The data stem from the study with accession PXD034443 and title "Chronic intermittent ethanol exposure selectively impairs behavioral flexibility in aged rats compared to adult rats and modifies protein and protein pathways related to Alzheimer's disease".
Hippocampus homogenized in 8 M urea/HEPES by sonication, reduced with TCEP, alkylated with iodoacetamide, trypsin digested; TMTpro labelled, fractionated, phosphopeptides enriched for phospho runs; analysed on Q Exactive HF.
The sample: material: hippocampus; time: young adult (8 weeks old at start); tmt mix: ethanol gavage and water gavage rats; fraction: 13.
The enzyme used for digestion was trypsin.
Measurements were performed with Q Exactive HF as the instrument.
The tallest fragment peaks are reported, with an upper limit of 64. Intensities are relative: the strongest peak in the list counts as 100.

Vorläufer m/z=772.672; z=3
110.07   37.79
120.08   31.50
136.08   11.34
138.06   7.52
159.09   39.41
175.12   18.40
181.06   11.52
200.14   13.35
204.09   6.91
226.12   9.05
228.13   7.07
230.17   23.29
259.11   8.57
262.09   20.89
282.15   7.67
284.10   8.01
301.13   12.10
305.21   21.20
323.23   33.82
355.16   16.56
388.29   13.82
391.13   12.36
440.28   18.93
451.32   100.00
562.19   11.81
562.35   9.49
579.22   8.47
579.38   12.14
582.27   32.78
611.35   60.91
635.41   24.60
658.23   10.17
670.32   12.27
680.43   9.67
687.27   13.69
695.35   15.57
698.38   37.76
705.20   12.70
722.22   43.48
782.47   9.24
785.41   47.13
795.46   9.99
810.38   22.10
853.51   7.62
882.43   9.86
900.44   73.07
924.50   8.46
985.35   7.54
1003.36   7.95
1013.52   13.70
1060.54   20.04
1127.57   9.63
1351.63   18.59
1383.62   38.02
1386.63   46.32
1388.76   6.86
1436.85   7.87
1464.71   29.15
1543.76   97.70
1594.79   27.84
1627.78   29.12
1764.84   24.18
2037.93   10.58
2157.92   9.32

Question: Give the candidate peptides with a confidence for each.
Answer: NM[Oxidation]EGNC[Carbamidomethyl]PPSWNIDSSC[Carbamidomethyl]K[TMTpro], 99%

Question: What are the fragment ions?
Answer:
451.32,y1
611.35,y2
698.38,y3
785.41,y4
900.44,y5
1013.52,y6
1127.57,y7
1594.79,y11
262.09,b2
391.13,b3
562.19,b5
722.22,b6
1003.36,b9
882.43,y5-18
658.23,b6-64
705.20,b6-17
985.35,b9-18
282.15,int PPS
582.27,int PPSWN
695.35,int PPSWNI
159.09,imm. W
305.21,cleaved tag

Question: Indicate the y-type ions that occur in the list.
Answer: y1, y2, y3, y4, y5, y6, y7 and y11.

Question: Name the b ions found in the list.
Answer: b2, b3, b5, b6 and b9.

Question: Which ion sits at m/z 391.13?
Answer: m/z 391.13 is due to b3, that is, the first 3 residues (NME), charge 1+.